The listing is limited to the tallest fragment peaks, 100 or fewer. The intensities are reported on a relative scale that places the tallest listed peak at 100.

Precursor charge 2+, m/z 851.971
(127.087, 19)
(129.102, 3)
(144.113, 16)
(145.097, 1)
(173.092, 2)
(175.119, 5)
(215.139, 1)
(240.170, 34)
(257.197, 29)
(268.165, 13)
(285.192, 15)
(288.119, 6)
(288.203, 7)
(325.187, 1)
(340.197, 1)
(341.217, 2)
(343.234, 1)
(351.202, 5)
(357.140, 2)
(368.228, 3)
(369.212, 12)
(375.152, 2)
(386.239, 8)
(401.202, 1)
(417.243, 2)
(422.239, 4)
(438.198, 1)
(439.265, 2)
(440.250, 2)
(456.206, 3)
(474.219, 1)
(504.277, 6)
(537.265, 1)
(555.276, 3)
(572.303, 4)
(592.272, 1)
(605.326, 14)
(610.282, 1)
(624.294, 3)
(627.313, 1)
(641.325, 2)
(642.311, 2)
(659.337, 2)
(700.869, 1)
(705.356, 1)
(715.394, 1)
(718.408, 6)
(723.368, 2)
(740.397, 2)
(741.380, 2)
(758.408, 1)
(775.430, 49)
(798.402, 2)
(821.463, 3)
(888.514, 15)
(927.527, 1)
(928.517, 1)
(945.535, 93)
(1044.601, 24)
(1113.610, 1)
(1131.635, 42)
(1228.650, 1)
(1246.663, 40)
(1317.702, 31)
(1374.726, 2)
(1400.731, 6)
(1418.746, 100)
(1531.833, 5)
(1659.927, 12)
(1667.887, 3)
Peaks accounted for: y1+ +R 175.119, y2+ +L 288.203, y3+ +E 417.243, y4+ +S 504.277, y5+ +T 605.326, y6+ +L 718.408, y7+ +G 775.430, y8+ +L 888.514, y9+ +G 945.535, y10+ +V 1044.601, y11+ +S 1131.635, y12+ +D 1246.663, y13+ +A 1317.702, y14+ +T 1418.746, y15+ +I 1531.833, b2+ +K[Carbamyl]I 285.192, b3+ +T 386.239, b5+ +AD 572.303, b6+ +S 659.337, b7+ +V 758.408, b9+ +GL 928.517, y9-H2O+ 927.527, y12-H2O+ 1228.650, y14-H2O+ 1400.731, y14-H2O++ 700.869, b2-NH3+ 268.165, b3-H2O+ 368.228, b3-NH3+ 369.212, b4-H2O+ 439.265, b4-NH3+ 440.250, b5-NH3+ 555.276, b6-H2O+ 641.325, b6-NH3+ 642.311, b7-H2O+ 740.397, b7-NH3+ 741.380, b8-NH3+ 798.402, a1+ 144.113, a2+ 257.197, int TA-CO 145.097, int TA 173.092, int IT 215.139, int TAD 288.119, int GLGL 341.217, int TADS 375.152, int ITAD 401.202
Matches:
* K[Carbamyl]ITADSVGLGLTSELR, probability 80%
* [Carbamyl]-KITADSVGLGLTSELR, probability 5%
From protein: Arginine deiminase (arcA, P13981); Organism: Pseudomonas aeruginosa

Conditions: Sampled organism(s): Pseudomonas aeruginosa BWHPSA046. Experimental condition: strain: PAO1; material: total cell lysate; extract: streptavidin enrichment of desthiobiotin-clicked proteins. The sample was digested using trypsin. For these measurements the instrument was Q Exactive Plus. The peak lists were processed by MaxQuant, which moves fragments of known charge to their 1+ m/z.